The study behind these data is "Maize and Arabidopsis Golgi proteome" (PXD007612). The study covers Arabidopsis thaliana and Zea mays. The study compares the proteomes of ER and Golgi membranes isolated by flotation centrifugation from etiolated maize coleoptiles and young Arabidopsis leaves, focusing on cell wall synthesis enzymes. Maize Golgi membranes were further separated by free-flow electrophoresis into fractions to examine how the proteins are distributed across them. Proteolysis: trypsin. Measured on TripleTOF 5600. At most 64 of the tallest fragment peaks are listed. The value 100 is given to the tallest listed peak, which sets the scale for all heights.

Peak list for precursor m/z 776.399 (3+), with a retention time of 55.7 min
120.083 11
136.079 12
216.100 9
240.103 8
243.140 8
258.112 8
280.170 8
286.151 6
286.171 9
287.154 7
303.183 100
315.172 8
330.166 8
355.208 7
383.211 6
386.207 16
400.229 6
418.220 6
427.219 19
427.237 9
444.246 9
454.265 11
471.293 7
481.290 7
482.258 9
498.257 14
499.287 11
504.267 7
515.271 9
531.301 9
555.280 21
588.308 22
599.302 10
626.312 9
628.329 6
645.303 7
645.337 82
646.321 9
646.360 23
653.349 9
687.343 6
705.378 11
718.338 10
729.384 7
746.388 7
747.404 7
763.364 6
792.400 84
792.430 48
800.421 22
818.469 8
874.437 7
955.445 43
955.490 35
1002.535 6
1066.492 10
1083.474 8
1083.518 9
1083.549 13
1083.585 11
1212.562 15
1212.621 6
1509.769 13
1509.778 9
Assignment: IATNVFTAPSLEQYFGGLDQR
Confidence: confident, 99%
PTMs: none
Elemental formula: C105H159N27O33
Calculated mass: 2326.1594 Da
Bonds covered: 16 of 20
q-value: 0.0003
Order not fixed by the main ion series: I1-T3, P9-S10, Q20-R21
Ion assignments:
y2	303.183
y3	418.220
y4	531.301
y5	588.308
y6	645.337
y7	792.400
y8	955.445
y9	1083.518
y10	1212.562
y13	1509.769
b3	286.171
b4	400.229
b5	499.287
b6	646.360
b7	747.404
b8	818.469
b10	1002.535
y2-NH3	286.151
y9-NH3	1066.492
y13-H2O²⁺	746.388
y17-H2O²⁺	955.490
b5-H2O	481.290
b5-NH3	482.258
b6-H2O	628.329
b7-H2O	729.384
b8-H2O	800.421
a5	471.293
internal TN	216.100
internal EQ-H2O	240.103
internal LE	243.140
internal EQ	258.112
internal TNV	315.172
internal SLE	330.166
internal ATNV	386.207
internal PSLE	427.219
internal PSLEQ	555.280
internal PSLEQY	718.338
immonium F	120.083
immonium Y	136.079